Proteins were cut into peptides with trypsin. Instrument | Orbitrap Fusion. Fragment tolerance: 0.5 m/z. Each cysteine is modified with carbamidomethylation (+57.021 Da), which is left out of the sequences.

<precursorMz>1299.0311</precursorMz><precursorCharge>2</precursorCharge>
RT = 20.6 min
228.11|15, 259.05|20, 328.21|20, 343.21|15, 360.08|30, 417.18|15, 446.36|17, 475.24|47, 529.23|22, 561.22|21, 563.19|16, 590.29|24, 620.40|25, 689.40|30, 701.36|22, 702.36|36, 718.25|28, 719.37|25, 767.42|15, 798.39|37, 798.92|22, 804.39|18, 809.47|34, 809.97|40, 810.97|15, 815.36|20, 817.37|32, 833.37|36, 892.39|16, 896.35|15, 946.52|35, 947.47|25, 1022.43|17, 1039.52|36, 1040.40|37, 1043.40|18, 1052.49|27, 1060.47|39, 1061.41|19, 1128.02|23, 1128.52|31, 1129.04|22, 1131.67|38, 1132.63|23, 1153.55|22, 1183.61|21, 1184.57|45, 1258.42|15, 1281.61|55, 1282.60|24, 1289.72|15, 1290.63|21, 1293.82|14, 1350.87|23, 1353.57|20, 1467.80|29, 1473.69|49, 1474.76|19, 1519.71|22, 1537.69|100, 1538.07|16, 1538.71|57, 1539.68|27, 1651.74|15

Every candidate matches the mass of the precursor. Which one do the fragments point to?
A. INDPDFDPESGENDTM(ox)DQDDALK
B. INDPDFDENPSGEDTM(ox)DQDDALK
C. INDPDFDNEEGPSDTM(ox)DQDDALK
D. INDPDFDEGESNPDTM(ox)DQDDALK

Choose B, INDPDFDENPSGEDTM(ox)DQDDALK.

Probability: 0.99
Interpreted peaks:
mz,ion
446.36,y4+
561.22,y5+ +D
689.40,y6+ +Q
804.39,y7+ +D
1052.49,y9+ +TM(ox)
1353.57,y12+ +GED
1537.69,y14+ +PS
1651.74,y15+ +N
1128.02,y20++
228.11,b2+ +IN
343.21,b3+ +D
702.36,b6+ +PDF
817.37,b7+ +D
946.52,b8+ +E
1060.47,b9+ +N
1519.71,y14-H2O+
1043.40,b9-NH3+
947.47,b8+ M+1
1061.41,b9+ M+1